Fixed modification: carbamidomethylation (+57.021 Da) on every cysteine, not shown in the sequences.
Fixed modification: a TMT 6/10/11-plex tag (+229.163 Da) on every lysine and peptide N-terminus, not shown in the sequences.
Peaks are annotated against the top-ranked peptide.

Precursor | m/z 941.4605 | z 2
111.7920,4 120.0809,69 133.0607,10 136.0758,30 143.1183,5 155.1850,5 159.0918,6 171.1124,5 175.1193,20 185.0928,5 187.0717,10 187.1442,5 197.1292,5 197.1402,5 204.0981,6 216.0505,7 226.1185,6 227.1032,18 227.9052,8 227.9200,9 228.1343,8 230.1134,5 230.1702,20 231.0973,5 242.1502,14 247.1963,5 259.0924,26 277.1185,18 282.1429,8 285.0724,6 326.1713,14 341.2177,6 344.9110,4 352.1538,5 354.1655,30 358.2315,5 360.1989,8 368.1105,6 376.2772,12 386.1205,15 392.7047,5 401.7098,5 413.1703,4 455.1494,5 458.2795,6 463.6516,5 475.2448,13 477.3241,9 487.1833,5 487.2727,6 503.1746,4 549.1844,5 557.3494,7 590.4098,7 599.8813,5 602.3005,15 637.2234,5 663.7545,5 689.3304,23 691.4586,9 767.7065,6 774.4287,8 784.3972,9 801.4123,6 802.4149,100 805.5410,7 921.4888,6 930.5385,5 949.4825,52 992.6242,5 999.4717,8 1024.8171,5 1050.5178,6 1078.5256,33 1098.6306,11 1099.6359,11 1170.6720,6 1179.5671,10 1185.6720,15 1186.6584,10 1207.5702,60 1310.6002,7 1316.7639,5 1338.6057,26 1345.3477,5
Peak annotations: 120.0809 F immonium | 133.0607 y(1) | 143.1183 internal VA-CO | 171.1124 internal VA | 187.0717 y(2)-NH3 | 204.0981 y(2) | 228.1343 internal QV | 230.1702 tag ion | 231.0973 internal EE-CO | 242.1502 internal LQ | 259.0924 internal EE | 277.1185 internal FE | 341.2177 internal LQV | 358.2315 b(1) | 487.2727 b(2) | 602.3005 b(3) | 689.3304 b(4) | 784.3972 b(5)-H2O | 802.4149 b(5) | 921.4888 a(6) | 949.4825 b(6) | 1078.5256 b(7) | 1179.5671 a(8) | 1207.5702 b(8) | 1338.6057 b(9)
Possible sequences: {"QEDSLFEEMLQVAN": "99%"}
PTMs: only the fixed ones
Calculated monoisotopic mass: 1880.9029 Da
Precursor error: +1.9 ppm
Bonds covered: 11 of 13
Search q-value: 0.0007
Organism: Homo sapiens

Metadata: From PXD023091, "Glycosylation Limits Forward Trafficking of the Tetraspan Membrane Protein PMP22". The sample was sourced from Homo sapiens. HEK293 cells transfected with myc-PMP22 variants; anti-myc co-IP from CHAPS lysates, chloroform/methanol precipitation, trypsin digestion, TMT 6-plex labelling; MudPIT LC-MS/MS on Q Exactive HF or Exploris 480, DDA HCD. Experimental condition: strain: HEK293; material: cell lysate; treatment: anti-myc co-immunoprecipitation (PMP22 bait); extract: anti-myc immunoprecipitate; method: TMT 6-plex, MudPIT LC-MS/MS. Enzyme used for proteolysis: trypsin. Fragmentation was carried out by HCD.